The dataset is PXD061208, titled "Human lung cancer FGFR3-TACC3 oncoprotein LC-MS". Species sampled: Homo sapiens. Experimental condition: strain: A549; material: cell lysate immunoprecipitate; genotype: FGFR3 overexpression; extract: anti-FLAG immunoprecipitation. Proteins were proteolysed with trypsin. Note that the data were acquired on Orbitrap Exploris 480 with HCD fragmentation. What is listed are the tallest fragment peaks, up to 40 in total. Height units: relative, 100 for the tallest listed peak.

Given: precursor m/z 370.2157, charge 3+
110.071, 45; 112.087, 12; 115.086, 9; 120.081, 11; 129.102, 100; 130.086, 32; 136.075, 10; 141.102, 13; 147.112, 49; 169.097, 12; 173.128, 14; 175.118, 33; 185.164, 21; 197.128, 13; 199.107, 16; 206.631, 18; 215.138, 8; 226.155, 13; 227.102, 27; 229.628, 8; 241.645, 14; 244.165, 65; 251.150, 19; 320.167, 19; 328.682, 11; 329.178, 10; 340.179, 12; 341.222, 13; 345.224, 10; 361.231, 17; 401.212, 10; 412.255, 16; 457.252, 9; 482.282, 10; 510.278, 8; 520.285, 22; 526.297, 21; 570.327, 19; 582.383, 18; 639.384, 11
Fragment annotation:
- y1-H2O, 129.102
- y1-NH3, 130.086
- y1, 147.112
- a2, 199.107
- y4++, 206.631
- y2-H2O, 226.155
- b2, 227.102
- y2, 244.165
- y4, 412.255
- y6, 570.327
Sequence: PELAKSAPAPK, probability 99%
Mods: none
Bond coverage: 5 of 10
Protein: Histone H2B type 1-L (H2BC13, Q99880)
Residues: 2-12
Neutral mass: 1107.625 Da
Order not shown by the fragments: P1-E2, L3-K5, S6-A7, P8-A9